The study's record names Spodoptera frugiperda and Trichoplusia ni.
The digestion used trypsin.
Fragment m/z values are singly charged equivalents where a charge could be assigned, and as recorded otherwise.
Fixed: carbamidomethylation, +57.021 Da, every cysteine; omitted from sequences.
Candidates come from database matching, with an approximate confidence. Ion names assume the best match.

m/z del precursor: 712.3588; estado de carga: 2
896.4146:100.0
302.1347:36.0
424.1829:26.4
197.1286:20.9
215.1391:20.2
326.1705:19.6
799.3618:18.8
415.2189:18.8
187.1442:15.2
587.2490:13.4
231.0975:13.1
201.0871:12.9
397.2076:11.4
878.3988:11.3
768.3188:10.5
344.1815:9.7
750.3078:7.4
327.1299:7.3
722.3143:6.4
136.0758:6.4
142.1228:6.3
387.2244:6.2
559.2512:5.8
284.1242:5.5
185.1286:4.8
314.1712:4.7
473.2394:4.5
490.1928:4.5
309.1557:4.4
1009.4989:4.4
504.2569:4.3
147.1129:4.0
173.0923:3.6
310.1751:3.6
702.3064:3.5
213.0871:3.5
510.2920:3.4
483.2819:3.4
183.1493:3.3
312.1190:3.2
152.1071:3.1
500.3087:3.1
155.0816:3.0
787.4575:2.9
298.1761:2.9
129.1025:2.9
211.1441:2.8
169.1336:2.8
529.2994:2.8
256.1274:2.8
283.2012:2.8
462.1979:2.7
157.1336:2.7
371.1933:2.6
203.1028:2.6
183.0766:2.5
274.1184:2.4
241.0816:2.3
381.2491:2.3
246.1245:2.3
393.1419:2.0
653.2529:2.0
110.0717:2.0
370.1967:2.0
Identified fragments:
129.1025 y1-H2O
136.0758 immonium Y
147.1129 y1
157.1336 internal AL-CO
173.0923 internal EA-CO
183.0766 internal EA-H2O
183.1493 internal LP-CO
185.1286 internal AL
187.1442 a2
197.1286 b2-H2O
201.0871 internal EA
203.1028 internal TE-CO
211.1441 internal LP
213.0871 internal TE-H2O
215.1391 b2
231.0975 internal TE
284.1242 internal TEA-H2O
302.1347 internal TEA
309.1557 internal PPN
310.1751 y2
314.1712 internal EAL
326.1705 b3-H2O
327.1299 internal PND
344.1815 b3
387.2244 a4
393.1419 internal NDY
397.2076 b4-H2O
415.2189 b4
424.1829 internal PPND
473.2394 y3
490.1928 internal PNDY
510.2920 b5-H2O
587.2490 internal PPNDY
653.2529 internal PNDYY
702.3064 y5
750.3078 internal PPNDYY
799.3618 y6
878.3988 y7-H2O
896.4146 y7
1009.4989 y8
First choice: LTEALPPNDYYK
Estimated confidence: 99%
Mods: none
Chemical formula: C66H98N14O21
Calculated monoisotopic mass: 1422.7031 Da
Precursor error: -0.0 ppm
Matched intensity: 84%
Backbone bonds with an ion: 9 of 11
From protein: Translin (LOC118279728, A0A2H1WHR0)
Organism: Spodoptera frugiperda
Observed mass: 1422.703 Da
Order not shown by the fragments: L1-T2, N8-D9